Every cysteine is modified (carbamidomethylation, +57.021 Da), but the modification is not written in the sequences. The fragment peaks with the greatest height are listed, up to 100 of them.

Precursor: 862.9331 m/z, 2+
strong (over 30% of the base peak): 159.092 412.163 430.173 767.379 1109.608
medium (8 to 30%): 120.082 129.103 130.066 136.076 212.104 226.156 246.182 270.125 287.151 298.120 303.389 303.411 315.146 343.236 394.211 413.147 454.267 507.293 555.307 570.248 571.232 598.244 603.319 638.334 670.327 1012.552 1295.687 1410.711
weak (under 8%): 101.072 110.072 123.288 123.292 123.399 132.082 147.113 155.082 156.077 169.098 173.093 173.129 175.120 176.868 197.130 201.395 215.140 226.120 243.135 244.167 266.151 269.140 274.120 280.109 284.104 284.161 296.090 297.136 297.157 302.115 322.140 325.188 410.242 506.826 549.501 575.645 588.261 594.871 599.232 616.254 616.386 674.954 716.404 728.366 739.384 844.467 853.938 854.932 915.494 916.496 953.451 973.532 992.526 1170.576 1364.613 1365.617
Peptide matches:
  QWDWPPAQIMEPKV	0.99
PTMs: none | Formula: C81H117N19O21S | Theoretical neutral mass: 1723.8392 Da | Precursor mass error: +7.2 ppm | Matched intensity: 60% | Bonds covered: 10 of 13 | Protein match: NADH dehydrogenase (Ubiquinone) 13 kDa B subunit (ND-13B, Q9VTB4) | Protein's organism: Drosophila melanogaster | Precursor neutral mass: 1723.852 Da | Order not shown by the fragments: Q1-W2, M10-E11, K13-V14
Assignments:
a1 101.07
imm(W) 159.09
int(PA) 169.10
int(PK) 226.16
y2 246.18
int(PPA) 266.15
int(WD-CO) 274.12
a2 287.15
b2-H2O 297.14
int(PAQ) 297.16
b2-NH3 298.12
int(WD) 302.12
b2 315.15
y3 343.24
int(PPAQ) 394.21
int(PAQI) 410.24
b3-H2O 412.16
b3-NH3 413.15
b3 430.17
y4-H2O 454.27
int(PPAQI) 507.29
y10++ 555.31
a4 588.26
b4-H2O 598.24
b4-NH3 599.23
y5 603.32
b4 616.25
int(PPAQIM) 638.33
int(PAQIME) 670.33
y6 716.40
y7 844.47
y8 915.49
y8 iso1 916.50
y9 1012.55
y10 1109.61
y11 1295.69
b11-H2O 1364.61
b11-H2O iso1 1365.62
y12 1410.71

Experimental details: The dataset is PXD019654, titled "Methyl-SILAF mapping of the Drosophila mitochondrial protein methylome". Sample organism: Drosophila melanogaster. Proteolytic enzyme: trypsin. MS/MS fragmentation: HCD.